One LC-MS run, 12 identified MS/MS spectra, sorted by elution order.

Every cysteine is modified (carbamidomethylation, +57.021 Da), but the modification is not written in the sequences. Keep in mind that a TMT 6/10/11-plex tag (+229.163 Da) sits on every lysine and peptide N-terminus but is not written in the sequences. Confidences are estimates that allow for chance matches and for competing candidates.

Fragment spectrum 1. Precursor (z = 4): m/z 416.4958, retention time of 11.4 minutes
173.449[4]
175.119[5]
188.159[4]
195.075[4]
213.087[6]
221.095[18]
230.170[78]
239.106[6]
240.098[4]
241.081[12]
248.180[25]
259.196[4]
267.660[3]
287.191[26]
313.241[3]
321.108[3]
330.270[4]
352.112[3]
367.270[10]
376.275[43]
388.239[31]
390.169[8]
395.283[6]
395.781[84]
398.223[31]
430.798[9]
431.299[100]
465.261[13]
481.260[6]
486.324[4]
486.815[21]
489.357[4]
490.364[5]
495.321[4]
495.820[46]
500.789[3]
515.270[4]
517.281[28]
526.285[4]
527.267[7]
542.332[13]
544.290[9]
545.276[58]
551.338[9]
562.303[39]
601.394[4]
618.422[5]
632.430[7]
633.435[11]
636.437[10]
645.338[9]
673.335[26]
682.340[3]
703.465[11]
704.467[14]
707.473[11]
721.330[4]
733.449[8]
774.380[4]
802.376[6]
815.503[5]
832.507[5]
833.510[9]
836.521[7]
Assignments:
ion	m/z
y1	376.275
y2^2	367.270
y3^2	395.781
y4^2	431.299
y5^2	495.820
b1	287.191
b3	545.276
b4	673.335
b5	802.376
y5-H2O^2	486.815
y6-NH3^2	551.338
b2-H2O	398.223
b3-H2O	527.267
a1	259.196
a2	388.239
a3	517.281
a4	645.338
a5	774.380
int. AGK	486.324
tag ion	230.170
Peptide matches:
1. GEEQEAGKK | secure
Intensity explained: 64%; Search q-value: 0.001

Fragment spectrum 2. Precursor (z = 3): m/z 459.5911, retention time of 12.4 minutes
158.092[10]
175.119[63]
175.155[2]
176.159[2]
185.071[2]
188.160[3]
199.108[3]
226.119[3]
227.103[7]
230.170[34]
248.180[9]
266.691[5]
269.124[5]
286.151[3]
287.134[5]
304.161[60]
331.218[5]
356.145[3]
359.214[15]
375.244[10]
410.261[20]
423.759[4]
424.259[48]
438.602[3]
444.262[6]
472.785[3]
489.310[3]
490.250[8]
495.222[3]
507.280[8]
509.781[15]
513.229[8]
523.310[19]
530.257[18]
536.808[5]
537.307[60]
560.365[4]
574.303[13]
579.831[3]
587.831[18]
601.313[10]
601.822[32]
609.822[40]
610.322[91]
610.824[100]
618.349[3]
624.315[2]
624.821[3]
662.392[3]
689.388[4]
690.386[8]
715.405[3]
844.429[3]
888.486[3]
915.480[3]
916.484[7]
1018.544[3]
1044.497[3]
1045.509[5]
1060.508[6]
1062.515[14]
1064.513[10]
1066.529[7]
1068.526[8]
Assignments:
ion	m/z
y1	175.119
y2	304.161
y4	530.257
y5^2	444.262
y6^2	509.781
b1	359.214
b2	490.250
b3^2	424.259
b4^2	472.785
b5^2	537.307
b6^2	601.822
y1-NH3	158.092
y2-H2O	286.151
y2-NH3	287.134
y4-NH3	513.229
a1	331.218
int. PE-CO	199.108
int. PE	227.103
int. PEE	356.145
int. MKPE	715.405
tag ion	230.170
Peptide matches:
1. EMKPEER | secure
Intensity explained: 46%; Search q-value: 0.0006

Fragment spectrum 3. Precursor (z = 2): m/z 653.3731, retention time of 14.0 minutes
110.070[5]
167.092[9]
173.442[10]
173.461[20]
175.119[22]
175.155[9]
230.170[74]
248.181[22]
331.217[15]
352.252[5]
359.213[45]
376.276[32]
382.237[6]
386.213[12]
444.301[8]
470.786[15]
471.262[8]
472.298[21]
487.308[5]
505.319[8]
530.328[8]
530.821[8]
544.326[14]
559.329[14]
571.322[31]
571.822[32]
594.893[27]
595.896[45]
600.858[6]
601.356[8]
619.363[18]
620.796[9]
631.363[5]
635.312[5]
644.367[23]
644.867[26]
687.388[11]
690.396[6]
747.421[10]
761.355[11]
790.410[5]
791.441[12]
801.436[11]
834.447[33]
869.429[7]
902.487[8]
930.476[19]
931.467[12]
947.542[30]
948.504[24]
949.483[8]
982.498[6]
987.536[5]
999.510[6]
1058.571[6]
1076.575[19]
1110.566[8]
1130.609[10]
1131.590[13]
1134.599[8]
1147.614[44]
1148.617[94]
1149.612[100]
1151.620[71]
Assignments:
ion	m/z
y1	376.276
y2	505.319
y3	619.363
y4	747.421
y5	834.447
y6	947.542
b1	359.213
b2	472.298
b3	559.329
b4	687.388
b5	801.436
b6	930.476
y2-H2O	487.308
y3-H2O	601.356
a1	331.217
a2	444.301
parent-H2O^2	644.367
parent-NH3^2	644.867
tag ion	230.170
Peptide matches:
1. EISQNEK | secure
Intensity explained: 34%; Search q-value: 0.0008

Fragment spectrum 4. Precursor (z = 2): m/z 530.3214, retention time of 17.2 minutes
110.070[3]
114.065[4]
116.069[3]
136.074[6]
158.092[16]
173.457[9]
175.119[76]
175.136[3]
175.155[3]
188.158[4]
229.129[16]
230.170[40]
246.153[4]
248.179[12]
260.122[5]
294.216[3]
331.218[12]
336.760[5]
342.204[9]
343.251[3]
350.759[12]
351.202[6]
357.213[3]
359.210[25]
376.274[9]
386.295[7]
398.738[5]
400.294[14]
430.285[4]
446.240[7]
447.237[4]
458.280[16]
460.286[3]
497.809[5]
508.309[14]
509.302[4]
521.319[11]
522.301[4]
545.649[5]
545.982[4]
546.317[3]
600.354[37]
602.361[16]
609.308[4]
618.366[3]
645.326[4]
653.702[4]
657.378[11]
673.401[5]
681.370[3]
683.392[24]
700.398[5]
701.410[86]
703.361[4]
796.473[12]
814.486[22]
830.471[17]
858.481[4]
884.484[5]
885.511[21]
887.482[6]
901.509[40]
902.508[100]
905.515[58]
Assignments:
ion	m/z
y1	175.119
y2	246.153
y4	460.286
y6	602.361
b1	359.210
b2	458.280
b4	600.354
b5	701.410
b6	814.486
b7	885.511
y1-NH3	158.092
y2-NH3	229.129
b5-H2O	683.392
b6-H2O	796.473
a1	331.218
a2	430.285
parent-H2O^2	521.319
int. AATL	357.213
tag ion	230.170
Peptide matches:
1. EVAATLAR | probable
Intensity explained: 50%; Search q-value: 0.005

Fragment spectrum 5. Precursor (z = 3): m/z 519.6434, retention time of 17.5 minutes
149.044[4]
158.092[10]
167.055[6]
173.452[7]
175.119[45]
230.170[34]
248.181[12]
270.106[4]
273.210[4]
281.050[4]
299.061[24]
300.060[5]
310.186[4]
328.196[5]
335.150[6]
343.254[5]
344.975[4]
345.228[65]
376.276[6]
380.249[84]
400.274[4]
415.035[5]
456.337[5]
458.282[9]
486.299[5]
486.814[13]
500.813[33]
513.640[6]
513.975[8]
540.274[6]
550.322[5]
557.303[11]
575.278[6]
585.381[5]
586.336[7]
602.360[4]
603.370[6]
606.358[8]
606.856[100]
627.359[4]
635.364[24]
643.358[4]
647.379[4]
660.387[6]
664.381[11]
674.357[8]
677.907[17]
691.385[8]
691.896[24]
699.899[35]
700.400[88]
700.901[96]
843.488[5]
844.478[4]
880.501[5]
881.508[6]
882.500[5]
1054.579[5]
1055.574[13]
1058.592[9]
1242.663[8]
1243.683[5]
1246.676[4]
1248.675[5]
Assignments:
ion	m/z
y1	175.119
y3	345.228
y5	557.303
y7^2	486.299
y8^2	550.322
b2	458.282
b3	586.336
b4	643.358
b5^2	500.813
b7^2	606.856
b8^2	635.364
b9^2	691.896
y1-NH3	158.092
y3-NH3	328.196
y5-NH3	540.274
parent-H2O^3	513.640
parent-NH3^3	513.975
int. PDG	270.106
tag ion	230.170
Peptide matches:
1. DLQGKPDGLR | secure
Intensity explained: 41%; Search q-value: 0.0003

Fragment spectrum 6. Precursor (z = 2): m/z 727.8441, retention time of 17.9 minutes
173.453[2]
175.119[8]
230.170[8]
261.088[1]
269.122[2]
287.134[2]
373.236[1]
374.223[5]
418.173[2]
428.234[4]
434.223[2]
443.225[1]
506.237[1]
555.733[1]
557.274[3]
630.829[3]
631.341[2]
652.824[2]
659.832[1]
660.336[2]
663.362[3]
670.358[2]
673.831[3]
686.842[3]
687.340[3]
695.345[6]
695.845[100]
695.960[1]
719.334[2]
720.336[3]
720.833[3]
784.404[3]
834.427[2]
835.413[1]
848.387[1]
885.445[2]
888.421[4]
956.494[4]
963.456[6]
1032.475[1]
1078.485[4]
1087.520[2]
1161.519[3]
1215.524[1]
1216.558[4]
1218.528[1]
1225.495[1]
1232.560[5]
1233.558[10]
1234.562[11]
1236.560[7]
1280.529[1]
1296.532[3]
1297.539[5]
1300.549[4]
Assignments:
ion	m/z
y1	175.119
y4	506.237
y7	834.427
y8	963.456
y9	1078.485
b5	848.387
y2-NH3	287.134
y3-NH3	418.173
b2-CH4SO	428.234
b3-CH4SO	557.274
b4-CH4SO	670.358
b5-CH4SO	784.404
b6-CH4SO	885.445
b7-CH4SO	956.494
parent-CH4SO^2	695.845
parent-NH3^2	719.334
tag ion	230.170
Peptide matches:
1. M[Oxidation]DEINTAMER | probable
Intensity explained: 58%; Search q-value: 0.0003

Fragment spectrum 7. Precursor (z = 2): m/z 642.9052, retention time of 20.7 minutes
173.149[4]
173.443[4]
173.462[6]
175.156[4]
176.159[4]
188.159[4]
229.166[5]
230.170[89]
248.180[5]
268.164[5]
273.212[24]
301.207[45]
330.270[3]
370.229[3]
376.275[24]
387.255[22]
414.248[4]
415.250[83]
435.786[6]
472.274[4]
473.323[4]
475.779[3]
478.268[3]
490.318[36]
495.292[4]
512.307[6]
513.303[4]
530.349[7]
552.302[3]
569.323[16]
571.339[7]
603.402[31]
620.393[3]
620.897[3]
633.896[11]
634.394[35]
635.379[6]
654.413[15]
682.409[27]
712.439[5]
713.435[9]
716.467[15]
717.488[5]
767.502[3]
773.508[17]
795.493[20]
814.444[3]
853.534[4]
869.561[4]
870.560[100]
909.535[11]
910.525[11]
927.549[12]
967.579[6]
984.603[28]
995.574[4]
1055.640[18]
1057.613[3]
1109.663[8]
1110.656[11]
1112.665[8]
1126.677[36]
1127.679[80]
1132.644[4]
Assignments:
ion	m/z
y1	376.275
y2	490.318
y3	603.402
y5	773.508
y5^2	387.255
y6	870.560
y6^2	435.786
y7	984.603
b1	301.207
b2	415.250
b3	512.307
b4	569.323
b5	682.409
b6	795.493
b7	909.535
y6-NH3	853.534
y7-NH3	967.579
b4-NH3	552.302
a1	273.212
a5	654.413
a6	767.502
parent-H2O^2	633.896
parent-NH3^2	634.394
int. PGL	268.164
int. PGLLN	495.292
tag ion	230.170
Peptide matches:
1. ANPGLLNK | secure
Intensity explained: 67%; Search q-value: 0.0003

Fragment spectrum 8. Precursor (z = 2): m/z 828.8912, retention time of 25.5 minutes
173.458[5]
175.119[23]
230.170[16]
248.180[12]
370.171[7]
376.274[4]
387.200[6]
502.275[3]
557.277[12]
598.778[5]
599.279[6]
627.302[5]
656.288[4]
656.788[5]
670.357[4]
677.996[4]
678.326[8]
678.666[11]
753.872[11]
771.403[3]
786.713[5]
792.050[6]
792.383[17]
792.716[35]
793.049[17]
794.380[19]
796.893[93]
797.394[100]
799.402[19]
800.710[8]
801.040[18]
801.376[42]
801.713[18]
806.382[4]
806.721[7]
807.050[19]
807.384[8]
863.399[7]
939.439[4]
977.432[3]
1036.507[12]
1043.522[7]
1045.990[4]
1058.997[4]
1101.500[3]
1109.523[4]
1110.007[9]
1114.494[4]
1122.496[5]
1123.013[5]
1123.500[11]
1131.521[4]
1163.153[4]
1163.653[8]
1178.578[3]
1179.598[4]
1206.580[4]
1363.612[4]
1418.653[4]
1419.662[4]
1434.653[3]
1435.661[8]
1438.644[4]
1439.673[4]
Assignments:
ion	m/z
y1	175.119
y3	387.200
y6	794.380
y8	1036.507
b5	863.399
y3-NH3	370.171
b3-CH4SO	557.277
b4-CH4SO	670.357
b5-CH4SO	799.402
b7-CH4SO	1043.522
b8-CH4SO	1206.580
parent-CH4SO^2	796.893
tag ion	230.170
parent-CH4SO^2 isotope	797.394
Peptide matches:
1. M[Oxidation]EDLEPFYPDR | probable
Intensity explained: 45%; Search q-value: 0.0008

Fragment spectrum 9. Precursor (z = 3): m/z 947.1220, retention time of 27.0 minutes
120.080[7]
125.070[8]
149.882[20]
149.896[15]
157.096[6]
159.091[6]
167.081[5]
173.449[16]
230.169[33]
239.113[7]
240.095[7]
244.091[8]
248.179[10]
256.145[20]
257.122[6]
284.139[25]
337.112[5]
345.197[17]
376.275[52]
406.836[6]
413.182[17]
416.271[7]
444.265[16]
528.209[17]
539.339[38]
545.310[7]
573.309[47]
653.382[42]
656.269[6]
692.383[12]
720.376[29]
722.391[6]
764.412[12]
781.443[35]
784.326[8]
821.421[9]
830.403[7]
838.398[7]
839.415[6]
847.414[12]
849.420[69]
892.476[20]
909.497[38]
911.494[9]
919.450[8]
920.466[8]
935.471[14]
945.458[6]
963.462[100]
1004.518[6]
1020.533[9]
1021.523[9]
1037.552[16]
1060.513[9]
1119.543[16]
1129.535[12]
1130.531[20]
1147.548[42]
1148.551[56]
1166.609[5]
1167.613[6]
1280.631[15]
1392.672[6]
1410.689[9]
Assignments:
ion	m/z
y1	376.275
y2	539.339
y3	653.382
y4	781.443
y5	909.497
y6	1037.552
y8	1280.631
b1	345.197
b2	444.265
b3	573.309
b4	720.376
b5	849.420
b6	963.462
b7	1060.513
b8	1147.548
y4-NH3	764.412
y5-NH3	892.476
y6-NH3	1020.533
y11-NH3^2	838.398
b6-H2O	945.458
b8-H2O	1129.535
a2	416.271
a3	545.310
a4	692.383
a5	821.421
a6	935.471
int. EN	244.091
int. PW-CO	256.145
int. QQ	257.122
int. PW	284.139
int. PWE	413.182
int. PWED	528.209
int. PWEDQ	656.269
int. PWEDQQ	784.326
F immonium	120.080
W immonium	159.091
tag ion	230.169
b8 isotope	1148.551
Peptide matches:
1. DVEFENPSPWEDQQQQNYK | secure
Intensity explained: 79%; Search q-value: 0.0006

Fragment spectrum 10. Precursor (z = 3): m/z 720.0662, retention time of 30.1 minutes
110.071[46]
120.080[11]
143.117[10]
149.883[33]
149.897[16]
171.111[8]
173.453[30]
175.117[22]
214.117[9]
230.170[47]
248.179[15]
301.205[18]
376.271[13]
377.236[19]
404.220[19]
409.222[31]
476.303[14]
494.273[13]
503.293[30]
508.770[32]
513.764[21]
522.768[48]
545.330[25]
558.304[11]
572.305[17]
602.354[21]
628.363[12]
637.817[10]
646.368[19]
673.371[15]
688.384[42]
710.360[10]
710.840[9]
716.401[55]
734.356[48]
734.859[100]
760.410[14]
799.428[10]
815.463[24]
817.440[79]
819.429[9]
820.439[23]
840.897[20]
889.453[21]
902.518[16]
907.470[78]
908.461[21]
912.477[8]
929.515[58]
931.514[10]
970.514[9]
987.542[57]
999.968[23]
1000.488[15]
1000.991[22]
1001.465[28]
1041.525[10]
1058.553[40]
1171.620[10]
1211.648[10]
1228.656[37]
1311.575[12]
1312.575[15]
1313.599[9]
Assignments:
ion	m/z
y1	175.117
y3	404.220
y4	503.293
y5	602.354
y6	716.401
y7	815.463
y8	929.515
y9	1058.553
y10	1171.620
y11	1228.656
b1	301.205
b3	545.330
b4	646.368
b5	760.410
b6	817.440
b8	987.542
y8-NH3	912.477
y9-NH3	1041.525
b4-H2O	628.363
b6-H2O	799.428
b8-NH3	970.514
b10-H2O	1211.648
F immonium	120.080
tag ion	230.170
Peptide matches:
1. APFTNGLGLENVNVVTQR | secure
Intensity explained: 41%; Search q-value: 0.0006

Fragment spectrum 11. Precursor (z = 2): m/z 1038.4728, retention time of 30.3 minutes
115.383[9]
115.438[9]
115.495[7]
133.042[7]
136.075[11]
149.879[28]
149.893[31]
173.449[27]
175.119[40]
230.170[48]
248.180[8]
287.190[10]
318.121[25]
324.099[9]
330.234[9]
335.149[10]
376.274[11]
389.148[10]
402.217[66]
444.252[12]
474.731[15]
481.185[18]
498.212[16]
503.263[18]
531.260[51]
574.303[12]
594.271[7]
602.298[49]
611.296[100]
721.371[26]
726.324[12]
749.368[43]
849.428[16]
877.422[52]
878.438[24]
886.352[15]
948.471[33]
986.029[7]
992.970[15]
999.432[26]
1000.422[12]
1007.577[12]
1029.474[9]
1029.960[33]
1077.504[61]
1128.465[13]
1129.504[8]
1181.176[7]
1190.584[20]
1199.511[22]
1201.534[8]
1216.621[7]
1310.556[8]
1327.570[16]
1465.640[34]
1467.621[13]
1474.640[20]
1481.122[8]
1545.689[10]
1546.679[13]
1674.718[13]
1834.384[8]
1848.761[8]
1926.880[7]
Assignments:
ion	m/z
y1	175.119
y2	335.149
y3	498.212
y4	611.296
y5	726.324
y6	886.352
y7	999.432
y9	1199.511
y10	1327.570
y11	1474.640
y12	1545.689
y13	1674.718
b1	287.190
b2	402.217
b3	531.260
b4	602.298
b5	749.368
b6	877.422
b8	1077.504
b9	1190.584
b11	1465.640
y2-NH3	318.121
y3-NH3	481.185
y4-NH3	594.271
y10-NH3	1310.556
a3	503.263
a4	574.303
a5	721.371
a6	849.428
parent-H2O^2	1029.474
parent-NH3^2	1029.960
int. YC	324.099
int. ICD	389.148
C(cam) immonium	133.042
Y immonium	136.075
tag ion	230.170
y12 isotope	1546.679
Peptide matches:
1. GDEAFQAEICDIYCR | secure
Intensity explained: 73%; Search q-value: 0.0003

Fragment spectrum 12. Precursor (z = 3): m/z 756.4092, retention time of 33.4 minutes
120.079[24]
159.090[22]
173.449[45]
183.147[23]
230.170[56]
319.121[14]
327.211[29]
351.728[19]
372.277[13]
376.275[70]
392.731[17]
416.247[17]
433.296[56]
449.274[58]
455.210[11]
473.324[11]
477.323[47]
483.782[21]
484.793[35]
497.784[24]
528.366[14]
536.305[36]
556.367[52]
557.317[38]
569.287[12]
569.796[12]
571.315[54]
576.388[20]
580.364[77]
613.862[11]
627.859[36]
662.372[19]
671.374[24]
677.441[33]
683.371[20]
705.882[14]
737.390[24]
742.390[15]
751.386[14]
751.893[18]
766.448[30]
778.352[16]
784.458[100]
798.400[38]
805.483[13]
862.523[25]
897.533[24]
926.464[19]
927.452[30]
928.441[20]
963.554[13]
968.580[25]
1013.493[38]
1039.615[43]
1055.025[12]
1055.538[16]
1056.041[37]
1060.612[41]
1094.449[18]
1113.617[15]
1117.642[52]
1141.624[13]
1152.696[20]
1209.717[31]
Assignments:
ion	m/z
y1	376.275
y2	433.296
y3	580.364
y4	766.448
y5	926.464
y6	1013.493
b2^2	351.728
b3^2	416.247
b4^2	497.784
b5	1141.624
b5^2	571.315
b6^2	627.859
b7^2	671.374
b8^2	751.386
b7-H2O^2	662.372
b8-H2O^2	742.390
F immonium	120.079
W immonium	159.090
tag ion	230.170
b8^2 isotope	751.893
Peptide matches:
1. KDEYFLSCWFGK | secure
Intensity explained: 35%; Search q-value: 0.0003
Looks chimeric with: VGGIPMLAALGPTGQTVTK [z=3] - y2 477.323, b4 556.367, y3 576.388, y4 677.441, b6 784.458, b7 897.533, b8 968.580, b9 1039.615, y8 1060.612, y9 1117.642, b10 1152.696, b11 1209.717

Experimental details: Sample from Arabidopsis thaliana. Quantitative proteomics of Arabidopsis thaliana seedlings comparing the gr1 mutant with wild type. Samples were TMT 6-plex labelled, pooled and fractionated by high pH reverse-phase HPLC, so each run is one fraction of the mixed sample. Liquid nitrogen grinding, urea lysis, TCA precipitation, trypsin digestion, TMT 6-plex labelling, high pH RP-HPLC into 18 fractions, nanoLC-MS/MS on Q Exactive with EASY-nLC 1000. Recorded for this sample: material: seedling. Proteins were cut into peptides with trypsin. Instrument and fragmentation method: Q Exactive, HCD.